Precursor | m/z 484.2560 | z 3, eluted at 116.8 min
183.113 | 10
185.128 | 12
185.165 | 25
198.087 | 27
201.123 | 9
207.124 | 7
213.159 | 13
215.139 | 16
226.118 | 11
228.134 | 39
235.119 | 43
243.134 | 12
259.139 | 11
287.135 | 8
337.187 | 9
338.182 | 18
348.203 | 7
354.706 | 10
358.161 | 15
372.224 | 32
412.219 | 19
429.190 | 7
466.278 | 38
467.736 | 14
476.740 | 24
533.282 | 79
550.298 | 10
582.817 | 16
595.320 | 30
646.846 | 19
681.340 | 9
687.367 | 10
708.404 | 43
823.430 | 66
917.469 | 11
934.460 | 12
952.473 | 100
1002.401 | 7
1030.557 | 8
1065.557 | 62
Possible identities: {"GTGAVLEDLEKYR": "99%"}
Formula: C63H103N17O22
Calculated monoisotopic mass: 1449.7464 Da
Mass error: -0.1 ppm
Share of listed intensity explained: 78%
Taxon: Chlorobaculum tepidum
Neutral mass: 1449.746 Da
Identified fragments:
- 338.182: y2
- 466.278: y3
- 595.320: y4
- 708.404: y5
- 354.706: y5(2+)
- 823.430: y6
- 412.219: y6(2+)
- 952.473: y7
- 476.740: y7(2+)
- 1065.557: y8
- 533.282: y8(2+)
- 582.817: y9(2+)
- 646.846: y11(2+)
- 287.135: b4
- 934.460: y7-18
- 467.736: y7-18(2+)
- 198.087: b3-18
- 259.139: a4
- 185.165: internal-VL-28
- 213.159: internal-VL
- 215.139: internal-LE-28
- 228.134: internal-GAV
- 243.134: internal-LE
- 358.161: internal-LED

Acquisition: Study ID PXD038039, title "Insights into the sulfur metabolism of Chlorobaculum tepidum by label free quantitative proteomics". This sample is of Chlorobaculum tepidum TLS origin. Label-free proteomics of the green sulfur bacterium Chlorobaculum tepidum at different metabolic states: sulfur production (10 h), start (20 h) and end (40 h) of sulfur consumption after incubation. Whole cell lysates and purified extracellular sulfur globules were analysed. Sample details: material: whole cell lysate; time: 20 hours post incubation. Peptides were produced with trypsin as the protease. Fragment ions were generated by HCD.